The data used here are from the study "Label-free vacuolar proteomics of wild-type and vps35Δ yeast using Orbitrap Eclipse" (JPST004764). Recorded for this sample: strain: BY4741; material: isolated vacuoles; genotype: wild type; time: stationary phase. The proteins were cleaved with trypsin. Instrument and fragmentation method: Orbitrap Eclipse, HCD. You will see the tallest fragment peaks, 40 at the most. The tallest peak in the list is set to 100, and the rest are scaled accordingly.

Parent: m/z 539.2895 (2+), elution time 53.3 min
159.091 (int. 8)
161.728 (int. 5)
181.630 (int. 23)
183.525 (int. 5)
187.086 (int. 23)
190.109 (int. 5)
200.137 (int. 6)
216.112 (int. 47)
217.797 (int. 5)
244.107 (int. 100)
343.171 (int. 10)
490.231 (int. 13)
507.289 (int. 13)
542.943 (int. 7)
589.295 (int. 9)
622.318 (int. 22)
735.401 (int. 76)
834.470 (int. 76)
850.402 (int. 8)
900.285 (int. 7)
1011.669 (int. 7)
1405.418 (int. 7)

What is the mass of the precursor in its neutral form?
1076.564 Da = 2 × (m/z − 1.00728).

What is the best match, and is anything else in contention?
GWVLDNFVK 99%

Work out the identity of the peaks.
imm W = 159.091, a2 = 216.112, b2 = 244.107, b3 = 343.171, int LDNF = 490.231, y4 = 507.289, y5 = 622.318, y6 = 735.401, y7 = 834.470

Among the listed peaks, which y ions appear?
y4, y5, y6 and y7.